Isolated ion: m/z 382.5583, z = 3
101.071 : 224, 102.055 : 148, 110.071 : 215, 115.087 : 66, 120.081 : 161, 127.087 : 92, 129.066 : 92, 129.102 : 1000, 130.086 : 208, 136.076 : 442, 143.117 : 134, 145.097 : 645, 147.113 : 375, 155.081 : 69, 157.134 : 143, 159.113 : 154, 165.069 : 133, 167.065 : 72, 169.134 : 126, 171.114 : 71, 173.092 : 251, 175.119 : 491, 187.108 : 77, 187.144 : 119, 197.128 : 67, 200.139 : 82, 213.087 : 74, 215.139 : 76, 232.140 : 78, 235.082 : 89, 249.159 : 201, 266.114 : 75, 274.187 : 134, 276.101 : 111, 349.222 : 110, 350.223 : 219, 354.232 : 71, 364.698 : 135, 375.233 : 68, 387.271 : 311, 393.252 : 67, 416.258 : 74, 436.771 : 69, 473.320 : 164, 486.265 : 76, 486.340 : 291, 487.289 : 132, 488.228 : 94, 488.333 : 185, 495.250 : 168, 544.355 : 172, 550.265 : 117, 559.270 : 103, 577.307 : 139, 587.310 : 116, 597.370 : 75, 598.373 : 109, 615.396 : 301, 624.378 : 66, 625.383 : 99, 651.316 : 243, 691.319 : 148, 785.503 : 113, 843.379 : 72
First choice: TATSGLAAGLKR - 0.99
Elemental formula: C48H88N16O16; Calculated mass: 1144.6564 Da; Mass error: -2.9 ppm; Share of listed intensity explained: 25%; Cleavages seen: 7 of 11; Residues whose order the peaks leave open: T1-A2, G5-L6, G9-K11
Fragment annotation:
101.071 : 224 ?, 102.055 : 148 ?, 110.071 : 215 ?, 115.087 : 66 ?, 120.081 : 161 ?, 127.087 : 92 ?, 129.066 : 92 ?, 129.102 : 1000 ?, 130.086 : 208 ?, 136.076 : 442 ?, 143.117 : 134 ?, 145.097 : 645 a2, 147.113 : 375 ?, 155.081 : 69 b2-H2O, 157.134 : 143 ?, 159.113 : 154 ?, 165.069 : 133 ?, 167.065 : 72 ?, 169.134 : 126 ?, 171.114 : 71 ?, 173.092 : 251 b2, 175.119 : 491 y1, 187.108 : 77 ?, 187.144 : 119 ?, 197.128 : 67 ?, 200.139 : 82 y3-NH3²⁺, 213.087 : 74 ?, 215.139 : 76 ?, 232.140 : 78 ?, 235.082 : 89 ?, 249.159 : 201 ?, 266.114 : 75 ?, 274.187 : 134 ?, 276.101 : 111 ?, 349.222 : 110 ?, 350.223 : 219 ?, 354.232 : 71 ?, 364.698 : 135 ?, 375.233 : 68 ?, 387.271 : 311 ?, 393.252 : 67 y8²⁺, 416.258 : 74 ?, 436.771 : 69 y9²⁺, 473.320 : 164 y4, 486.265 : 76 ?, 486.340 : 291 ?, 487.289 : 132 y10²⁺, 488.228 : 94 ?, 488.333 : 185 ?, 495.250 : 168 ?, 544.355 : 172 y5, 550.265 : 117 ?, 559.270 : 103 ?, 577.307 : 139 ?, 587.310 : 116 ?, 597.370 : 75 ?, 598.373 : 109 y6-NH3, 615.396 : 301 y6, 624.378 : 66 ?, 625.383 : 99 ?, 651.316 : 243 ?, 691.319 : 148 ?, 785.503 : 113 y8, 843.379 : 72 ?

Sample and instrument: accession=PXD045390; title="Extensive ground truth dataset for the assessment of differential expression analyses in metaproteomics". The proteins were cleaved with trypsin. Note that the data were acquired on Orbitrap Exploris 480 with HCD fragmentation.